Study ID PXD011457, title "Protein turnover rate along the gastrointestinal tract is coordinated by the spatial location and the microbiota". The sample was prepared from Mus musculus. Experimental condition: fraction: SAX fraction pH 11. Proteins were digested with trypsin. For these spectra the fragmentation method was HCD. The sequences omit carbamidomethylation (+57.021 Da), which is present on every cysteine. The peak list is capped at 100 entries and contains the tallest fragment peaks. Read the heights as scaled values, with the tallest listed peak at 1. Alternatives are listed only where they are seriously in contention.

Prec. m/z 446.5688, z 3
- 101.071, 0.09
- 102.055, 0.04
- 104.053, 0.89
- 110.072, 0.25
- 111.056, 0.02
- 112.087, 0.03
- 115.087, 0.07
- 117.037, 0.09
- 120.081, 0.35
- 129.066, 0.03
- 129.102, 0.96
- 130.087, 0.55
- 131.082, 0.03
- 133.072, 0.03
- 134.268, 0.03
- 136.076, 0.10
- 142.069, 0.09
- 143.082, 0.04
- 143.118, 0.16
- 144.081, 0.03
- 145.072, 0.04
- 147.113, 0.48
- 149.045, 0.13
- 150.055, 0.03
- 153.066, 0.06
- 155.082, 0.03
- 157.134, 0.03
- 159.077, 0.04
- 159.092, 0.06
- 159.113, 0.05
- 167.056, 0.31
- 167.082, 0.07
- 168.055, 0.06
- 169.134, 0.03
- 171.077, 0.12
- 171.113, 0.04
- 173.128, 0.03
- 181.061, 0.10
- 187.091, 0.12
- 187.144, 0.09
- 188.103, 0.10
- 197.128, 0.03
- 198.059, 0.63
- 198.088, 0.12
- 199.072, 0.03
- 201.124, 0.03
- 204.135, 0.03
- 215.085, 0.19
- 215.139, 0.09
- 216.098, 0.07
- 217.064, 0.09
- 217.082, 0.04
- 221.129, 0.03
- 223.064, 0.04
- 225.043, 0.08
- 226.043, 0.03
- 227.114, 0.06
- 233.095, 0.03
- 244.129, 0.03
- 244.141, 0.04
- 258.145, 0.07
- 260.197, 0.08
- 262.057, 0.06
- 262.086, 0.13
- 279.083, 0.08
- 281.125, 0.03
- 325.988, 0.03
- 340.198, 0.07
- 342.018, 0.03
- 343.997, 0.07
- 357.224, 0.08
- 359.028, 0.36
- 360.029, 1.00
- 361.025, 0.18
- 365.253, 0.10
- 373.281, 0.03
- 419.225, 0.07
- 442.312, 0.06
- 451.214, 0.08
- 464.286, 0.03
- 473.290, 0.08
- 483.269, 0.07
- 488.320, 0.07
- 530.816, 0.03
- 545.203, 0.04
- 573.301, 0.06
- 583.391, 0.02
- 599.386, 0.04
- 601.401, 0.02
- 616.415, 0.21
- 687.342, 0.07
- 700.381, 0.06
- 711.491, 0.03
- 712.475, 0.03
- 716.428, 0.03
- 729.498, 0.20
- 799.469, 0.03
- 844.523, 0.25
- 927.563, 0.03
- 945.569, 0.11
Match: MM(ox)NTDLSRILK (confidence 0.55); or M(ox)MNTDLSRILK (confidence 0.45)
These differ only in where the modification sits.
Taxon: Mus musculus
Measured neutral mass: 1336.685 Da
Peak assignments, taking the likeliest candidate:
* 147.113 = y1 +K
* 260.197 = y2 +L
* 373.281 = y3 +I
* 187.144 = y3++
* 616.415 = y5 +SR
* 729.498 = y6 +L
* 365.253 = y6++
* 844.523 = y7 +D
* 945.569 = y8 +T
* 473.290 = y8++
* 279.083 = b2 +MM(ox)
* 129.102 = y1-H2O
* 130.087 = y1-NH3
* 599.386 = y5-NH3
* 711.491 = y6-H2O
* 712.475 = y6-NH3
* 927.563 = y8-H2O
* 464.286 = y8-H2O++
* 215.085 = b2-CH4SO
* 545.203 = b5-CH4SO
* 357.224 = LSR internal
* 104.053 = imm. M
* 112.087 = imm. R-NH3